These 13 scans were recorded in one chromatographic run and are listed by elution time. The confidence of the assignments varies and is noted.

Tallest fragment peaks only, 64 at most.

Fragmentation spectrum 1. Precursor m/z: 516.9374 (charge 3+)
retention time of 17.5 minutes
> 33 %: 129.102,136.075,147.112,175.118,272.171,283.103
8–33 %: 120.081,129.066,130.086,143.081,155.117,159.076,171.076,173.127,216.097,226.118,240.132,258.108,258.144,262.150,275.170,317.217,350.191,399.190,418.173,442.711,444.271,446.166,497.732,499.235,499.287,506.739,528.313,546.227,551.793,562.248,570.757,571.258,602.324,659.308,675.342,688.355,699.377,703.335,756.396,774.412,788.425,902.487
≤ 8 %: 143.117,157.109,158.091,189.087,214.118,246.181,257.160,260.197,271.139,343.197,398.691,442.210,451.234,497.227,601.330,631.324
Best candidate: ASSTVAEKVEDQKR at M+1
Confidence in the match: fairly high
Runners-up: none
Modified residues: none
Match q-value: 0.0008
Order taken from the database: A1-S2, S3-T4, A6-V9, E10-K13
Matched peaks:
ion	m/z
y1-H2O	157.11
y1-NH3	158.09
b2	159.08
y1	175.12
y9 2+	551.79
y10 2+	601.33
y5	675.34

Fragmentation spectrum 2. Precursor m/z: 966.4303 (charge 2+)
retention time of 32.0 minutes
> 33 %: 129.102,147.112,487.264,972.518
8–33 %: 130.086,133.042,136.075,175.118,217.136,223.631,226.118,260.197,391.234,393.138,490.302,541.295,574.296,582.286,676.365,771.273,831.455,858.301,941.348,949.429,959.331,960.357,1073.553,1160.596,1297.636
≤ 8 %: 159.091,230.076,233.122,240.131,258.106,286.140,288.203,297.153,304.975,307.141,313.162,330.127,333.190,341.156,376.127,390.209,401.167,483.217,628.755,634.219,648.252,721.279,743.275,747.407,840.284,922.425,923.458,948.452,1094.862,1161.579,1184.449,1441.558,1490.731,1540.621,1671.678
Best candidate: SGAC(+57.02)EEHSTPQAGEVMLK at M+1
Confidence in the match: high
Runners-up: none
Modified residues: carbamidomethylation on C4
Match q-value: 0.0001
Order taken from the database: G2-C4, P10-Q11, G13-E14
Matched peaks:
ion	m/z
y1-H2O	129.10
y1-NH3	130.09
imm(C(cam))	133.04
y1	147.11
internal PQ	226.12
internal AGE	258.11
y2	260.20
internal STP	286.14
internal PQA	297.15
b4	376.13
y3	391.23
internal PQAGE	483.22
y4	490.30
internal PQAGEV	582.29
b6	634.22
b13-NH3 2+	648.25
y6	676.37
b14 2+	721.28
a7	743.28
y7	747.41
b7	771.27
b8-H2O	840.28
b8	858.30
y17 2+	922.43
b9-H2O	941.35
y9	972.52
y10	1073.55
y11	1160.60
b11	1184.45
y12	1297.64
b14	1441.56
b15	1540.62
b16	1671.68

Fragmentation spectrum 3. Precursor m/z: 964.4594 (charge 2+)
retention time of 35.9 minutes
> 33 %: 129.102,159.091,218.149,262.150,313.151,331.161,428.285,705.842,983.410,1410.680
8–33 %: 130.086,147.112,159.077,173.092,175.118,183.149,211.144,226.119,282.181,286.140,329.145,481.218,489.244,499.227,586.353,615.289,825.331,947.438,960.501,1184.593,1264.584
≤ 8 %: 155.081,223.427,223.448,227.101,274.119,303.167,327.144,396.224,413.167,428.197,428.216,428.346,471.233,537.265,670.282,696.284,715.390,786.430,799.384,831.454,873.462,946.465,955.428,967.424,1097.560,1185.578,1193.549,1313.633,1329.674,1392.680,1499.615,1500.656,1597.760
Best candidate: ATASWPESHSSAESAPLAK at M+1
Confidence in the match: high
Runners-up: none
Modified residues: none
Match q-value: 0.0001
Order taken from the database: A1-T2, A3-S4, S14-A15, P16-L17
Matched peaks:
ion	m/z
y1-H2O	129.10
y1-NH3	130.09
y1	147.11
b2-H2O	155.08
internal AS	159.08
imm(W)	159.09
b2	173.09
internal PL-CO	183.15
internal PL	211.14
y2	218.15
b3-H2O	226.12
internal PE	227.10
internal SW	274.12
internal APL	282.18
a4	303.17
b4-H2O	313.15
b4	331.16
y4	428.29
b5-H2O	499.23
y6	586.35
y14 2+	705.84
y7	715.39
y8	786.43
y9	873.46
y10	960.50
b9	967.42
y11	1097.56
y12	1184.59
y13	1313.63
y14-H2O	1392.68
y14	1410.68
b15	1499.62

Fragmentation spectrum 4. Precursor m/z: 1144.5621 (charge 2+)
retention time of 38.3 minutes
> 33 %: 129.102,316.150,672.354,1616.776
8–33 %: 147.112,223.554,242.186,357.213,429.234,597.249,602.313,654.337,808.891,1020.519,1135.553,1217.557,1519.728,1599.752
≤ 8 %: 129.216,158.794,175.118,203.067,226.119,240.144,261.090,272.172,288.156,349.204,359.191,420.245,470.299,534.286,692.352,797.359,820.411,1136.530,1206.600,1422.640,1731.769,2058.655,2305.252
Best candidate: SDILKDPPSEAN(+0.98)SIQSANATTK
Confidence in the match: high
Runners-up: none
Modified residues: deamidation on N12
Error: -3.6 ppm
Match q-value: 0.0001
Order taken from the database: S1-D2, P8-E10, S13-I14, S16-A17
Matched peaks:
ion	m/z
y1-H2O	129.10
y1	147.11
b2	203.07
internal LK	242.19
a3	288.16
b3	316.15
y3	349.20
internal LKD	357.21
y4	420.25
b4	429.23
internal DILK	470.30
y5	534.29
internal PPSEAN(+0.98)	597.25
b6-H2O	654.34
b6	672.35
y7	692.35
y16 2+	808.89
y8	820.41
y10	1020.52
y11	1135.55
b11-NH3	1136.53
y12	1206.60
y15	1519.73
y16-NH3	1599.75
y16	1616.78
y17	1731.77

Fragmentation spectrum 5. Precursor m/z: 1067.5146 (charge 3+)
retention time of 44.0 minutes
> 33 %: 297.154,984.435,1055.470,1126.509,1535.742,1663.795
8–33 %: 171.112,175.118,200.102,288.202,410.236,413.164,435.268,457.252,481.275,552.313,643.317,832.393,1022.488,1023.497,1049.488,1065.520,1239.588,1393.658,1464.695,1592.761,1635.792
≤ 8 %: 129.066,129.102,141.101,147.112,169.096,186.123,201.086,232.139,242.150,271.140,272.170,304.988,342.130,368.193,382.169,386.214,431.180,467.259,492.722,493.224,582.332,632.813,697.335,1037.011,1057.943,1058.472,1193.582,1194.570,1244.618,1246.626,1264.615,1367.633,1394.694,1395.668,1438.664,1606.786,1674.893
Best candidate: VAASPRPGAEEQAEAQAPAQLAAPEDADAGGPR at M+2
Confidence in the match: high
Runners-up: none
Modified residues: none
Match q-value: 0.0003
Order taken from the database: V1-A2, S4-R6, P7-E11, P24-D26, A27-D28
Matched peaks:
ion	m/z
internal GA	129.07
internal AP-CO	141.10
internal AP	169.10
b2	171.11
y1	175.12
internal QA	200.10
internal AE	201.09
b3	242.15
internal AQA	271.14
y2	272.17
internal QAP	297.15
internal PED	342.13
internal AQAP	368.19
y4	386.21
internal PAQL	410.24
internal APED	413.16
y5	457.25
internal PAQLA	481.28
y10 2+	492.72
y10 2+ 13C	493.22
internal PAQLAA	552.31
b6	582.33
b13 2+	632.81
y7	643.32
b14 2+	697.34
b17 2+	832.39
y10	984.44
b21 2+	1037.01
y11	1055.47
b11	1065.52
y12	1126.51
b12	1193.58
y13	1239.59
b13-H2O	1246.63
b13	1264.62
y14	1367.63
b14	1393.66
y15	1438.66
b15	1464.70
y16	1535.74
b16	1592.76
y17	1606.79
a17	1635.79
b17	1663.80

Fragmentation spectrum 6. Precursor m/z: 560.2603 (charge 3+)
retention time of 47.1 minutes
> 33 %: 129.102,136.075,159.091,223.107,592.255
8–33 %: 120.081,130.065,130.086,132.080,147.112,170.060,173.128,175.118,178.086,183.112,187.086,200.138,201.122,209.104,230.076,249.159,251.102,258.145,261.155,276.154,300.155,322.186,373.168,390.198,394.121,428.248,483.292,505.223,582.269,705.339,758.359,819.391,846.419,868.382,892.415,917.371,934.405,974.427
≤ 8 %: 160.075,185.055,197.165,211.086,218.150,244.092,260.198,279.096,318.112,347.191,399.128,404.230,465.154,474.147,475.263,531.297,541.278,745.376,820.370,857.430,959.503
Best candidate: KLGEMWNN(+0.98)LSDNEK
Confidence in the match: medium
Runners-up: KLGEMWN(+0.98)NLSDNEK [very low]
The doubt is over which residue is modified.
Matched peaks (first sequence):
ion	m/z
y1-H2O	129.10
y1-NH3	130.09
y1	147.11
imm(W)	159.09
y3-NH3 2+	187.09
y2-H2O	258.15
y2	276.15
internal LGE	300.16
internal GEM	318.11
y3-NH3	373.17
y3	390.20
b4	428.25
y4	505.22
b5-H2O	541.28
y5	592.26
y6	705.34
y7	820.37
y8	934.41
b8	974.43

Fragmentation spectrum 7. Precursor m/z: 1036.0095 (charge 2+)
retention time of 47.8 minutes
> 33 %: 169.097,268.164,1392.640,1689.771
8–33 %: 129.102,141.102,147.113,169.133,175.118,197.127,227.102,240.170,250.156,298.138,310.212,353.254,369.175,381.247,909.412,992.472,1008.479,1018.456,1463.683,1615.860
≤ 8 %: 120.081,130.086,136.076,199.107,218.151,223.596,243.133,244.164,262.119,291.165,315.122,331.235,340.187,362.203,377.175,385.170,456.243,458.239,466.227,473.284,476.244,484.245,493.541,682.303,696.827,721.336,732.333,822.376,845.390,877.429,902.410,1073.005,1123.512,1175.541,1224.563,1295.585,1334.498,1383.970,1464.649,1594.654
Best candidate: APVIPEAPATDVSTTEEAGSK at M+1
Confidence in the match: high
Runners-up: none
Modified residues: none
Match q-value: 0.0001
Order taken from the database: A1-P2, P5-E6, T15-E17, G19-S20
Matched peaks:
ion	m/z
y1-H2O	129.10
y1-NH3	130.09
a2	141.10
y1	147.11
b2	169.10
internal PV-CO	169.13
internal PV	197.13
internal PE-CO	199.11
internal PE	227.10
a3	240.17
b3-H2O	250.16
b3	268.16
y3	291.17
internal PEA	298.14
internal PVI	310.21
internal IPE	340.19
a4	353.25
y4	362.20
internal EAPA	369.18
b4	381.25
internal PATD	385.17
internal PEAPA	466.23
y14 2+	696.83
y7	721.34
y15 2+	732.33
y8	822.38
y17 2+	845.39
y9	909.41
y10	1008.48
y11	1123.51
y12	1224.56
y13	1295.59
y14	1392.64
y15	1463.68
y17	1689.77

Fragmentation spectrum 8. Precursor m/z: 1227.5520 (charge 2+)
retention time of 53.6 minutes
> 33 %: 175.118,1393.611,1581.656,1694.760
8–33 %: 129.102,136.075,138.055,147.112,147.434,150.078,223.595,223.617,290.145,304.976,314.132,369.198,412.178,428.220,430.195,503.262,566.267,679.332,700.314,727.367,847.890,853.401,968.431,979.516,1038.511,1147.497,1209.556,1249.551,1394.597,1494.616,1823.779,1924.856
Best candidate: VGGSEVTELSTGSSGHDSSLFEDR at M+1
Confidence in the match: high
Runners-up: none
Modified residues: none
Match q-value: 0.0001
Order taken from the database: V1-E5, S10-T11, G12-S13, S14-H16, F21-E22
Matched peaks:
ion	m/z
a2	129.10
y1	175.12
y2	290.15
b5-H2O	412.18
b5	430.20
y4	566.27
y5	679.33
y16 2+	847.89
y7	853.40
y8	968.43
y11	1249.55
y13	1393.61
y15	1581.66
y16	1694.76
y17	1823.78
y18	1924.86

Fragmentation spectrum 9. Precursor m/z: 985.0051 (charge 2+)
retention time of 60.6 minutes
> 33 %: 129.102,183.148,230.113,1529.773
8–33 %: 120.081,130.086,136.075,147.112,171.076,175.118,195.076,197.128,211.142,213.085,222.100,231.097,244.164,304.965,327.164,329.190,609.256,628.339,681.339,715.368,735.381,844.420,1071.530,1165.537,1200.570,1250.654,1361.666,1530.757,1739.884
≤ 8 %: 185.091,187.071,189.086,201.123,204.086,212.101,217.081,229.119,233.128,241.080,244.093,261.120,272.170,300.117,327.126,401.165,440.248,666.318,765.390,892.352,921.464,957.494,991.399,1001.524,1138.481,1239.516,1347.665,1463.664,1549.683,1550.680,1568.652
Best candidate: TQPIPAPVEDSVSSTIEAK
Confidence in the match: fairly high
Runners-up: none
Modified residues: none
Error: -4.8 ppm
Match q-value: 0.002
Order taken from the database: T1-Q2, P5-A6, P7-V8, E9-V12, S13-A18
Matched peaks:
ion	m/z
y1-H2O	129.10
y1-NH3	130.09
y1	147.11
y2-NH3	201.12
b2-H2O	212.10
b2-NH3	213.09
b2	230.11
b3	327.16
b4	440.25
y13 2+	681.34
y7	735.38
y15 2+	765.39
y11	1165.54
y13	1361.67
y15	1529.77
y17	1739.88

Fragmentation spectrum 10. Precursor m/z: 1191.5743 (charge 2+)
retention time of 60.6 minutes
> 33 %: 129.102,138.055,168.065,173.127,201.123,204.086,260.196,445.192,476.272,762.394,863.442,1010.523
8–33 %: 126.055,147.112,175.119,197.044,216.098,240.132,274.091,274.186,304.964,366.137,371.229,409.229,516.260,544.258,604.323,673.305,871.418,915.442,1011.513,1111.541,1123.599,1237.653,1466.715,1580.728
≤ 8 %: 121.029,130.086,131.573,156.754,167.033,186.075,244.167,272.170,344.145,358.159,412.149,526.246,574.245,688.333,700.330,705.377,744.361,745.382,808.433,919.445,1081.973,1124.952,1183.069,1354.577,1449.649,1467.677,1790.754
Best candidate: SLEDVEKNNDNLFTGTQSELK at M+1
Confidence in the match: high
Runners-up: none
Modified residues: none
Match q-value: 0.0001
Order taken from the database: S1-L2, E3-D4, N9-D10, S18-E19
Matched peaks:
ion	m/z
y1-H2O	129.10
y1-NH3	130.09
y1	147.11
a2	173.13
b2	201.12
internal QS	216.10
y2	260.20
internal EDV	344.15
internal LED	358.16
y3-H2O	371.23
b4	445.19
y4	476.27
b5-H2O	526.25
b5	544.26
y5	604.32
b6	673.31
y6	705.38
y7-NH3	745.38
y7	762.39
y8	863.44
b8	915.44
y16 2+	919.45
y9	1010.52
y10	1123.60
y11	1237.65
y13	1466.72
y14	1580.73

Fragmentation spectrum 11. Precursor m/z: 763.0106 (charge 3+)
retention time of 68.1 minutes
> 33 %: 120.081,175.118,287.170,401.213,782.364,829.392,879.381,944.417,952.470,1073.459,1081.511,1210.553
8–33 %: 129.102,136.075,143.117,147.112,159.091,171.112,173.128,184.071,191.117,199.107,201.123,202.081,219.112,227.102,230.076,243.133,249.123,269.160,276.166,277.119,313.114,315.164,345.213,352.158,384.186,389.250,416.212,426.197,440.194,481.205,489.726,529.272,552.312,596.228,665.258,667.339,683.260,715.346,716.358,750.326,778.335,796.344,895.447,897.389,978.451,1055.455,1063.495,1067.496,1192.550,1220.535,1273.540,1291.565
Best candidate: DVHEDSITVAFEN(+0.98)NWQPER
Confidence in the match: high
Runners-up: none
Modified residues: deamidation on N13
Error: -3.9 ppm
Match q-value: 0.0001
Order taken from the database: D1-H3, P17-E18
Matched peaks:
ion	m/z
imm(F)	120.08
internal VA-CO	143.12
imm(W)	159.09
internal VA	171.11
internal SI-CO	173.13
y1	175.12
internal AF-CO	191.12
internal PE-CO	199.11
internal SI	201.12
internal N(+0.98)N-CO	202.08
internal AF	219.11
internal PE	227.10
internal N(+0.98)N	230.08
internal FE-CO	249.12
internal FE	277.12
b3	352.16
y3-NH3	384.19
y3	401.21
b8-H2O 2+	440.19
b4	481.21
b9-H2O 2+	489.73
y4	529.27
b5	596.23
b6	683.26
y5	715.35
b7-H2O	778.34
b7	796.34
y6	829.39
b8-H2O	879.38
b8	897.39
y7	944.42
b9-H2O	978.45
y8-H2O	1055.46
b10	1067.50
y8	1073.46
y9	1220.54
y10	1291.57

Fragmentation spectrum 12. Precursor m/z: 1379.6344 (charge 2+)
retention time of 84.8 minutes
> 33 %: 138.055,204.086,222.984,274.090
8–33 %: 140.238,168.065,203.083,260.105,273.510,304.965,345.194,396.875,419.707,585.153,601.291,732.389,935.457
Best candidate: MAGIEVTEEMTMEQLEAMTGGEQLK at M+2
Confidence in the match: low
Runners-up: none
Matched peaks:
ion	m/z
b2	203.08
b3	260.11
b6	601.29
y7	732.39

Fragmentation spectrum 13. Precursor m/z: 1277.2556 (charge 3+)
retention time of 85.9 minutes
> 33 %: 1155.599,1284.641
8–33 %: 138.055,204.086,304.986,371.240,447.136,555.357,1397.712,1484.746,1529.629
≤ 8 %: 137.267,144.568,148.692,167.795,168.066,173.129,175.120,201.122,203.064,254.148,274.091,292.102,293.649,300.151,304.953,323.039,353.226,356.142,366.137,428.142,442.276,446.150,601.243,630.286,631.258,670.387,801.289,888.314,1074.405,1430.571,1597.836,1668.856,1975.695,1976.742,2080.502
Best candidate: GGSEDPEESWENLVSDEDLAALSLEPTSAEDLAPVR at M+2
Confidence in the match: fairly high
Runners-up: none
Modified residues: none
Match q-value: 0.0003
Order taken from the database: G1-D5, P6-E8, E11-L13, S15-A20, P26-E30, P34-V35
Matched peaks:
ion	m/z
internal LS-CO	173.13
y1	175.12
internal LS	201.12
internal SD	203.06
y3-H2O	353.23
internal PEE	356.14
y3	371.24
b5-H2O	428.14
y4	442.28
b5	446.15
internal SDED	447.14
y5	555.36
internal PTSAED	601.24
y6	670.39
b8	801.29
b9	888.31
b10	1074.41
y11	1155.60
y12	1284.64
y13	1397.71
b13	1430.57
y14	1484.75
b14	1529.63
y15	1597.84
y16	1668.86

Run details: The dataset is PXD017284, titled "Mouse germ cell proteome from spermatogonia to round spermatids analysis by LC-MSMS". Species: Mus musculus. Sample details: material: male germ cells; fraction: fraction 1. Proteolysis: trypsin. Recorded with HCD fragmentation (instrument: Q Exactive HF).